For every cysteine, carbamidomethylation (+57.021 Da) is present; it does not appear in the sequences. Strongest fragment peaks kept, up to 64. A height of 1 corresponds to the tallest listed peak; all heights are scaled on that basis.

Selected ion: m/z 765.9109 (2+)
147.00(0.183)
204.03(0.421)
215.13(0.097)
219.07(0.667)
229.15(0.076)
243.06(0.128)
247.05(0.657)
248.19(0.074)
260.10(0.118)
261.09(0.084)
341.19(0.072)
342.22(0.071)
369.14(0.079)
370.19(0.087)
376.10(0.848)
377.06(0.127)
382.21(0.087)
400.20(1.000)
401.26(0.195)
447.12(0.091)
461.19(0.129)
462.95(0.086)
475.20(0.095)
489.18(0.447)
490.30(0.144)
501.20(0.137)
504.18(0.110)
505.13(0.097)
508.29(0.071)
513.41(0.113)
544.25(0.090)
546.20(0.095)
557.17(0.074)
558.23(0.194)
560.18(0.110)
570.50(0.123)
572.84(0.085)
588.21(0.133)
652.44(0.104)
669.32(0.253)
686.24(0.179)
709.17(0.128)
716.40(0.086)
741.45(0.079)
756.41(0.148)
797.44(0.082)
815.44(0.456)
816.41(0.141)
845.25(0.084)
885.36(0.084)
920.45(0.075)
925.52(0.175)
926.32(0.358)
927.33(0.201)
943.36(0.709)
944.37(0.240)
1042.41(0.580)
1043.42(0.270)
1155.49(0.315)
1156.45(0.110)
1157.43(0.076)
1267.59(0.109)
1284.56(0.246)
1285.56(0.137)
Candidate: FVELVQEQGTPVGK (prob. 0.99)
PTMs: none | Molecular formula: C69H111N17O22 | Monoisotopic mass: 1529.8090 Da | Bond coverage: 11 of 13 | Residues the ladder does not order: F1-V2, P11-V12
Annotation: 147.00 y1 | 204.03 y2 | 219.07 a2 | 229.15 b2-H2O | 247.05 b2 | 376.10 b3 | 377.06 b3 iso1 | 382.21 y4-H2O | 400.20 y4 | 401.26 y4 iso1 | 461.19 a4 | 489.18 b4 | 490.30 b4 iso1 | 501.20 y5 | 558.23 y6 | 560.18 a5 | 588.21 b5 | 686.24 y7 | 716.40 b6 | 815.44 y8 | 816.41 y8 iso1 | 845.25 b7 | 926.32 y9-NH3 | 927.33 y9-NH3 iso1 | 943.36 y9 | 944.37 y9 iso1 | 1042.41 y10 | 1043.42 y10 iso1 | 1155.49 y11 | 1156.45 y11 iso1 | 1267.59 y12-NH3 | 1284.56 y12 | 1285.56 y12 iso1

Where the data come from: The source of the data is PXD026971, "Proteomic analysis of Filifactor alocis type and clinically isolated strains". organism=Filifactor alocis. Recorded for this sample: material: cells; medium: fastidious anaerobe agar; time: 3 days; extract: tryptic digest (PreOmics iST). The digest was prepared with trypsin. Spectra were acquired by HCD fragmentation; the instrument was Orbitrap Fusion. MS2 resolution: low (0.5 m/z tolerance).